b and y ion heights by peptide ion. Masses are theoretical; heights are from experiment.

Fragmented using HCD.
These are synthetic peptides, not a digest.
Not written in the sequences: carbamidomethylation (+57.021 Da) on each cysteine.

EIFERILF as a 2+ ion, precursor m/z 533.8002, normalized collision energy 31
[166.086]=260 "y1"
[243.134]=100 "b2"
[279.170]=90 "y2"
[548.355]=150 "y4"
[675.346]=50 "b5"
[677.398]=270 "y5"
[788.430]=90 "b6"
[824.466]=999 "y6"
[901.514]=50 "b7"
[937.551]=30 "y7"

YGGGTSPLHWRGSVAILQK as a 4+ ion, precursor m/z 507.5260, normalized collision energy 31
[147.113]=370 "y1"
[221.092]=280 "b2"
[275.171]=130 "y2"
[278.114]=50 "b3"
[388.255]=120 "y3"
[432.251]=60 "y11 3+"
[486.303]=50 "y9 2+"
[502.296]=260 "y13 3+"
[531.307]=230 "y14 3+"
[547.283]=30 "b16 3+"
[564.990]=110 "y15 3+"
[572.377]=30 "y5"
[579.343]=270 "y10 2+"
[583.997]=200 "y16 3+"
[603.004]=390 "y17 3+"
[606.799]=30 "b11 2+"
[622.011]=869 "y18 3+"
[647.873]=300 "y11 2+"
[704.415]=110 "y12 2+"
[728.360]=30 "b14 2+"
[733.352]=30 "b8"
[752.941]=999 "y13 2+"
[763.879]=150 "b15 2+"
[796.457]=500 "y14 2+"
[815.499]=30 "y8"
[820.421]=50 "b16 2+"
[846.981]=60 "y15 2+"
[875.492]=80 "y16 2+"

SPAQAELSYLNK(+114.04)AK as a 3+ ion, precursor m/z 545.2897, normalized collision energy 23
[147.113]=60 "y1"
[185.092]=50 "b2"
[218.150]=160 "y2"
[256.129]=30 "b3"
[287.669]=50 "y4 2+"
[344.211]=180 "y5 2+"
[384.188]=70 "b4"
[425.743]=190 "y6 2+"
[455.225]=40 "b5"
[460.288]=160 "y3"
[469.259]=100 "y7 2+"
[525.801]=40 "y8 2+"
[574.331]=999 "y4"
[584.267]=240 "b6"
[625.841]=40 "y10 2+"
[687.415]=539 "y5"
[689.870]=40 "y11 2+"
[697.352]=230 "b7"
[708.859]=70 "b12 2+"
[725.388]=120 "y12 2+"
[744.378]=20 "b13 2+"
[773.915]=20 "y13 2+"
[784.384]=320 "b8"
[850.478]=190 "y6"
[937.510]=110 "y7"
[947.447]=240 "b9"
[1050.594]=20 "y8"
[1060.531]=30 "b10"
[1174.574]=10 "b11"

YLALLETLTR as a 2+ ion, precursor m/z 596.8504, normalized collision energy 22
[175.119]=40 "y1"
[276.167]=130 "y2"
[277.155]=999 "b2"
[348.192]=719 "b3"
[366.716]=20 "y6 2+"
[389.251]=70 "y3"
[423.258]=20 "y7 2+"
[458.777]=100 "y8 2+"
[461.276]=380 "b4"
[490.298]=200 "y4"
[515.319]=40 "y9 2+"
[574.360]=200 "b5"
[619.341]=579 "y5"
[703.403]=50 "b6"
[732.425]=669 "y6"
[804.450]=20 "b7"
[845.509]=340 "y7"
[916.546]=979 "y8"
[917.534]=400 "b8"
[1029.630]=40 "y9"

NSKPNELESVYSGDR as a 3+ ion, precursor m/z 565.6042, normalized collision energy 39
[174.087]=50 "y3 2+"
[175.119]=450 "y1"
[202.082]=50 "b2"
[290.146]=20 "y2"
[299.135]=10 "y5 2+"
[330.177]=30 "b3"
[335.661]=30 "b6 2+"
[347.167]=160 "y3"
[392.203]=10 "b7 2+"
[434.199]=549 "y4"
[541.273]=40 "b5"
[597.263]=999 "y5"
[670.315]=340 "b6"
[696.331]=160 "y6"
[783.363]=420 "y7"
[912.406]=190 "y8"
[999.474]=20 "b9"
[1025.490]=10 "y9"

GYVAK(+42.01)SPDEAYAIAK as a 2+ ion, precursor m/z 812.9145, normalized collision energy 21
[147.113]=20 "y1"
[218.150]=120 "y2"
[221.092]=90 "b2"
[320.160]=230 "b3"
[331.234]=40 "y3"
[391.198]=170 "b4"
[402.271]=40 "y4"
[561.303]=460 "b5"
[565.334]=20 "y5"
[617.819]=90 "y11 2+"
[636.372]=20 "y6"
[648.335]=270 "b6"
[653.338]=250 "y12 2+"
[702.872]=220 "y13 2+"
[765.414]=10 "y7"
[784.404]=10 "y14 2+"
[880.441]=20 "y8"
[977.494]=659 "y9"
[989.457]=10 "b9"
[1060.495]=10 "b10"
[1064.526]=999 "y10"
[1223.558]=20 "b11"
[1234.631]=260 "y11"
[1294.595]=20 "b12"
[1305.668]=210 "y12"
[1404.737]=10 "y13"
[1407.679]=70 "b13"
[1478.716]=10 "b14"